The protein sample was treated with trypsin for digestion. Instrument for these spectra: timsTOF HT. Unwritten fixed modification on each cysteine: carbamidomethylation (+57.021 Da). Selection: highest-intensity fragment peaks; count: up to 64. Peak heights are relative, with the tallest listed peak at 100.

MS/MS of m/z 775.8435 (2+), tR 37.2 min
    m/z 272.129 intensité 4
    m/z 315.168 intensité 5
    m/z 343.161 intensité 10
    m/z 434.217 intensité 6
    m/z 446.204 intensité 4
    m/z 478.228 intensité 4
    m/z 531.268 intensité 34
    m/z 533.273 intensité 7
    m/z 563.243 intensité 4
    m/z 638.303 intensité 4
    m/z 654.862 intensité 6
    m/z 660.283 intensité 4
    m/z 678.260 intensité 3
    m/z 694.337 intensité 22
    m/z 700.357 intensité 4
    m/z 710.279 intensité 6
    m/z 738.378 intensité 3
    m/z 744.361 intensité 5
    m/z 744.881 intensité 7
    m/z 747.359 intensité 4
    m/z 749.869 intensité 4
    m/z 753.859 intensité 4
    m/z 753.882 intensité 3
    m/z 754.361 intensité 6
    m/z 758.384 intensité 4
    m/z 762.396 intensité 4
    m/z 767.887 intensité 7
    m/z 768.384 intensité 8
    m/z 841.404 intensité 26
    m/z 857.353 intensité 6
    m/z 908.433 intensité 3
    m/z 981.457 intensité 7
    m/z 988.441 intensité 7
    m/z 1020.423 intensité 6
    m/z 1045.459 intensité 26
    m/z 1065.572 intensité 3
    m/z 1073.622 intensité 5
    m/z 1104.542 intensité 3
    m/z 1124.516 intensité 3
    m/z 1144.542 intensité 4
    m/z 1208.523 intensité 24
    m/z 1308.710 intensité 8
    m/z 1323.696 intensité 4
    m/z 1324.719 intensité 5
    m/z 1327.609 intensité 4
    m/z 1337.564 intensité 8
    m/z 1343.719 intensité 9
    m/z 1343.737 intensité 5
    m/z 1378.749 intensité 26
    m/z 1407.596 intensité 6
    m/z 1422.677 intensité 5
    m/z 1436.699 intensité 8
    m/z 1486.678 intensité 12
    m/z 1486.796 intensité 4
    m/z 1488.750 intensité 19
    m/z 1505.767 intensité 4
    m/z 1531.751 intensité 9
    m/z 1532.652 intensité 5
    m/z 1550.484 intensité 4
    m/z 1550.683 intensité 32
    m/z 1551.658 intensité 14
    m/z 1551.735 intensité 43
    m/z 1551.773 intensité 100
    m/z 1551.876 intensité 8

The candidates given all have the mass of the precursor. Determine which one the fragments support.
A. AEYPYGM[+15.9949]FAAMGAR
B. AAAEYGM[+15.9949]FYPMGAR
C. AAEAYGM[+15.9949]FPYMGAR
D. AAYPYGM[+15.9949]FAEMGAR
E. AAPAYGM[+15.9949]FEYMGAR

(B)
Matched b and y ion counts: 1 for A, 13 for B, 11 for C, 2 for D and 2 for E.

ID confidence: very strong
Annotated peaks: y4 at 434.217 | y5 at 531.268 | y6 at 694.337 | y7 at 841.404 | y8 at 988.441 | y9 at 1045.459 | y10 at 1208.523 | y11 at 1337.564 | b4 at 343.161 | b6 at 563.243 | b7 at 710.279 | b8 at 857.353 | b9 at 1020.423 | y9-CH4SO at 981.457 | y11-H2O 2+ at 660.283 | a4 at 315.168 | precursor at 1550.683